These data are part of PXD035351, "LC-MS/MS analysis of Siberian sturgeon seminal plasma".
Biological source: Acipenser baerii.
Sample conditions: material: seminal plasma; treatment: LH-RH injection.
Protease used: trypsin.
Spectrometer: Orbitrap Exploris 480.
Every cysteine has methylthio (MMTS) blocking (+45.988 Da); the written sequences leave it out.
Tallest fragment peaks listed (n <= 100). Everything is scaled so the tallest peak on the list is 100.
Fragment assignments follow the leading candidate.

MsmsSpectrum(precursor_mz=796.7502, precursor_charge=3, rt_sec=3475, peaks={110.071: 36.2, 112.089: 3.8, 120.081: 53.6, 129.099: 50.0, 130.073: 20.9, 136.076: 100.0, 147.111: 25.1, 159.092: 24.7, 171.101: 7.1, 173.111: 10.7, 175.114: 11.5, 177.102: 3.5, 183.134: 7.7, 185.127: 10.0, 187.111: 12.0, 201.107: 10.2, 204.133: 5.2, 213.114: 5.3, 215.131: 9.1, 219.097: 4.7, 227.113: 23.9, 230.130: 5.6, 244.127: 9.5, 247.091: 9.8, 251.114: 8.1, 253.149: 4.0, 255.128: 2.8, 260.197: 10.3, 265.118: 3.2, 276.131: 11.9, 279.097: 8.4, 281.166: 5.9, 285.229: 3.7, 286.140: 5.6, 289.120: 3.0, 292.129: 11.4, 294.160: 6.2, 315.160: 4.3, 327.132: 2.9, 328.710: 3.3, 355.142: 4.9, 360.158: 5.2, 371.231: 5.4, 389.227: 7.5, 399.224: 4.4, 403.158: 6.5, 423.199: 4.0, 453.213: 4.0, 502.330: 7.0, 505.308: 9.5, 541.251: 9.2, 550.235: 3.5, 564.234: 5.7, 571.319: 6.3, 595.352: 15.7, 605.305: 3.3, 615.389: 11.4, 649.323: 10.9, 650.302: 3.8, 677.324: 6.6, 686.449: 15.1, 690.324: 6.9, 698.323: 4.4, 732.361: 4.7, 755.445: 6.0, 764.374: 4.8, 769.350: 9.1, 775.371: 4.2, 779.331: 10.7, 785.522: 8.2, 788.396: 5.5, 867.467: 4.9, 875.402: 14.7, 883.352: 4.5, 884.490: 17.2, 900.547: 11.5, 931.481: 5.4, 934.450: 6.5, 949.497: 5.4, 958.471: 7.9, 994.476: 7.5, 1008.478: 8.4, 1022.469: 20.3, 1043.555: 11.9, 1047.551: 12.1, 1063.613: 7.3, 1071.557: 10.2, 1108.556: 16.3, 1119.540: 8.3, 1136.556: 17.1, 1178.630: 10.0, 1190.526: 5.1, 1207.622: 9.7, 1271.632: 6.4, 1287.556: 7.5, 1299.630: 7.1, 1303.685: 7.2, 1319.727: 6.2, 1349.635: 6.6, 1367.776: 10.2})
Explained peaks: 136.076 [imm. Y], 147.111 [y1], 884.490 [b8], 686.449 [y6], 1047.551 [b9], 900.547 [y8], 260.197 [y2], 1178.630 [y10], 785.522 [y7], 1063.613 [y9], 502.330 [y4], 571.319 [b5], 755.445 [b7], 286.140 [int DVA], 371.231 [y3-H2O], 867.467 [b8-NH3], 399.224 [int DVAL]
Peptide matches:
1. KKAENIAEYYDYDVALIELK [0.99]
Mods: none; Mass error: +1.1 ppm; Matched intensity: 25%; Bond coverage: 12 of 19; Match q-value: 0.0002; Source protein: Complement factor B-like (Cfb, A0AAD8FP59); Measured neutral mass: 2387.229 Da; Residues whose order the peaks leave open: K1-N5, I6-A7, A15-L16, I17-E18